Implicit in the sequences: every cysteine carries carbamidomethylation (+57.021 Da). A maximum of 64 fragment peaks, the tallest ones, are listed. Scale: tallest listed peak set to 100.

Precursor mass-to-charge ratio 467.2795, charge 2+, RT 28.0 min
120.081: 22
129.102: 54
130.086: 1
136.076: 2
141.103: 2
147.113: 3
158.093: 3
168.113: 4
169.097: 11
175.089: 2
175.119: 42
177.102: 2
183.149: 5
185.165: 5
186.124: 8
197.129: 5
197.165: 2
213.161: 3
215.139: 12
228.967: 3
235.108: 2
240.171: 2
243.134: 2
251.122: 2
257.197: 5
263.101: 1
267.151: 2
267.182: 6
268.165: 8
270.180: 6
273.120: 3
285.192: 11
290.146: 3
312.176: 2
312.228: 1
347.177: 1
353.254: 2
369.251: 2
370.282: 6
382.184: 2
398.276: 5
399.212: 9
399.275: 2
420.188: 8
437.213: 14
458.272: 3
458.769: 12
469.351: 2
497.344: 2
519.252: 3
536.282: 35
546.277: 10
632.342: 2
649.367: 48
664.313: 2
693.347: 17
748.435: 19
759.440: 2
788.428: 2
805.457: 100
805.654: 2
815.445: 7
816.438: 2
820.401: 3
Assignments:
* 175.119 = y1
* 290.146 = y2
* 437.213 = y3
* 536.282 = y4
* 649.367 = y5
* 748.435 = y6
* 805.457 = y7
* 186.124 = b2
* 285.192 = b3
* 398.276 = b4
* 497.344 = b5
* 759.440 = b7
* 158.093 = y1-NH3
* 273.120 = y2-NH3
* 420.188 = y3-NH3
* 519.252 = y4-NH3
* 632.342 = y5-NH3
* 788.428 = y7-NH3
* 168.113 = b2-H2O
* 169.097 = b2-NH3
* 267.182 = b3-H2O
* 268.165 = b3-NH3
* 240.171 = b5-H2O++
* 257.197 = a3
* 370.282 = a4
* 469.351 = a5
* 458.272 = precursor-H2O++
* 458.769 = precursor-NH3++
* 185.165 = int VI-CO
* 213.161 = int VI
* 235.108 = int FD-CO
* 263.101 = int FD
* 270.180 = int GVI
* 312.228 = int VIV
* 369.251 = int GVIV
* 120.081 = imm. F
Putative IDs:
* KGVIVFDR (prob. 0.99)
PTMs: none
Molecular formula: C43H72N12O11
Theoretical neutral mass: 932.5444 Da
Share of listed intensity explained: 72%
Observed mass: 932.544 Da

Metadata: Proteolysis: trypsin. The spectra come from Orbitrap Exploris 480, and fragmentation was by HCD.